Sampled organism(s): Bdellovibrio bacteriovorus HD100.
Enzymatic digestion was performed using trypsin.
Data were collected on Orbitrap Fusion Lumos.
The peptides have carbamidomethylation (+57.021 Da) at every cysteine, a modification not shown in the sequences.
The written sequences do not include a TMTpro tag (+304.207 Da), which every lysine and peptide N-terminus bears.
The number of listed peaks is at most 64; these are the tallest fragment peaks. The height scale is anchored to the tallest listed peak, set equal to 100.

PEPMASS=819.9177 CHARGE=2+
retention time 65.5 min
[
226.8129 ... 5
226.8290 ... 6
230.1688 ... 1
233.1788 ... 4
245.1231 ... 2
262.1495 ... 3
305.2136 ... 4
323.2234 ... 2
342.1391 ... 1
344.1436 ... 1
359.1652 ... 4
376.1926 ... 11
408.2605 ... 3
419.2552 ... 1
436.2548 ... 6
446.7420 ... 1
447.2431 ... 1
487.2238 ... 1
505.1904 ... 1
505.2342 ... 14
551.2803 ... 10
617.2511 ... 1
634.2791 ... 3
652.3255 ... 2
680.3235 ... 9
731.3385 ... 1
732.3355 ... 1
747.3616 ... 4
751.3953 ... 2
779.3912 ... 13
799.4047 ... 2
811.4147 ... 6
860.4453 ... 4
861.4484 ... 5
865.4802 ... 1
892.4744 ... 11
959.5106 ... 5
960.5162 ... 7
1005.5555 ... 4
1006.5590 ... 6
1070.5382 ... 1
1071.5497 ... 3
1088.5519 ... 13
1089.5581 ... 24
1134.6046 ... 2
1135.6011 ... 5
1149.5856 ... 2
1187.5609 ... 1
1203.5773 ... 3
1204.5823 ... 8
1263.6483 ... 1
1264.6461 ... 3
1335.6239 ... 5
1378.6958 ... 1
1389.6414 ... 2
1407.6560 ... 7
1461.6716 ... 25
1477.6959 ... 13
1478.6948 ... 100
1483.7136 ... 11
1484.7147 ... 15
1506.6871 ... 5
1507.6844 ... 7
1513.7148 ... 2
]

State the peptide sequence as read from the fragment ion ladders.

A neutral mass of 1637.821 Da follows from the precursor at m/z 819.9177 with charge 2+.

Reading the y ions from the C-terminus, with water plus a proton (19.018) as the start:
y2 262.1495: +243.1317 = a gap consistent with R + S
y3 376.1926: +114.0431 = N
y4 505.2342: +129.0416 = E
y5 634.2791: +129.0449 = E
y6 747.3616: +113.0825 = L/I
y7 860.4453: +113.0837 = L/I
y8 959.5106: +99.0653 = V
y9 1088.5519: +129.0413 = E
y10 1203.5773: +115.0254 = D
What remains between the final y ion and the whole peptide (MH+)? 435.25 = M with the terminal +304.21

Series: b; read from: N-terminus; start: a proton (1.007):
b1 436.2548: +435.2475 = M with the terminal +304.21
b2 551.2803: +115.0255 = D
b3 680.3235: +129.0432 = E
b4 779.3912: +99.0677 = V
b5 892.4744: +113.0832 = L/I
b6 1005.5555: +113.0811 = L/I
b7 1134.6046: +129.0491 = E
b8 1263.6483: +129.0437 = E
From the final b ion to the whole peptide (MH+ minus water): 357.17 = a gap, not read here

Combined: MDEVLLEEN[gap 243.1317]. These steps give only the mass of each gap. Mass does not tell L from I, so L stands for either.

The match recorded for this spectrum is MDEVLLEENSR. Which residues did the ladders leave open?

243.1317 Da is SR, whose residues add up to 243.133.
The whole peptide comes to 1637.826 Da, against 1637.821 measured.

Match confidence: firm, 99%
Annotation: 262.1495 [y(2)]; 376.1926 [y(3)]; 505.2342 [y(4)]; 634.2791 [y(5)]; 747.3616 [y(6)]; 860.4453 [y(7)]; 959.5106 [y(8)]; 1088.5519 [y(9)]; 1203.5773 [y(10)]; 436.2548 [b(1)]; 551.2803 [b(2)]; 680.3235 [b(3)]; 779.3912 [b(4)]; 892.4744 [b(5)]; 1005.5555 [b(6)]; 1134.6046 [b(7)]; 1263.6483 [b(8)]; 245.1231 [y(2)-NH3]; 359.1652 [y(3)-NH3]; 487.2238 [y(4)-H2O]; 617.2511 [y(5)-NH3]; 1070.5382 [y(9)-H2O]; 408.2605 [a(1)]; 652.3255 [a(3)]; 751.3953 [a(4)]; 811.4147 [prec-NH3^2]; 344.1436 [int(DEV)]; 305.2136 [tag ion]; 960.5162 [y(8)+i]